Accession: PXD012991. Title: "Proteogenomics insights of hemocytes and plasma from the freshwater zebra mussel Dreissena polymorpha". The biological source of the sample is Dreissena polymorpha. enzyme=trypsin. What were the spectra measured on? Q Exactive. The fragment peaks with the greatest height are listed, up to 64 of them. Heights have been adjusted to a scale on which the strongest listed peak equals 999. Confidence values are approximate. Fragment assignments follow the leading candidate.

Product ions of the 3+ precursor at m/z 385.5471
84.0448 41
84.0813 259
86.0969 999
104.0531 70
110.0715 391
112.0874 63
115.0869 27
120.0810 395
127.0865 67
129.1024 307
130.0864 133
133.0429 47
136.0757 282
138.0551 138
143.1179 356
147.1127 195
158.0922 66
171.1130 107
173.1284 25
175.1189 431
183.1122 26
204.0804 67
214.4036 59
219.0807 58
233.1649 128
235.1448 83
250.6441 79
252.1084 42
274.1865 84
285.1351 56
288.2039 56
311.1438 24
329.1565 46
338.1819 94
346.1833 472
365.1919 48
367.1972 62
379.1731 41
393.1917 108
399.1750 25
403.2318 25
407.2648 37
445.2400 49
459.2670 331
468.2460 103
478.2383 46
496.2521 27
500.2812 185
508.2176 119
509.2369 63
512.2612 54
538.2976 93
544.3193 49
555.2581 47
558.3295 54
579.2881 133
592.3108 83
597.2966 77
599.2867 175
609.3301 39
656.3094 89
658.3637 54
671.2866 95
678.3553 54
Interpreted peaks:
86.10	imm. L/I
110.07	imm. H
112.09	imm. R-NH3
143.12	IG-CO internal
158.09	y1-NH3
171.11	IG internal
173.13	a2
175.12	y1
183.11	b2-H2O
329.16	y3-NH3
338.18	b3
346.18	y3
459.27	y4
478.24	b5-H2O
496.25	b5
558.33	y5
579.29	b6-H2O
597.30	b6
678.36	b7-H2O
Assignment: SLHSATVIGNR
Posterior probability: 99%
Runners-up: -
Molecular formula: C48H83N17O16 | Calculated monoisotopic mass: 1153.6204 Da | Precursor error: -0.8 ppm | Protein: Host cell factor Kelch-repeats domain-containing protein (DPMN_005634, A0A9D4MQ12) | Organism: Dreissena polymorpha | Precursor neutral mass: 1153.619 Da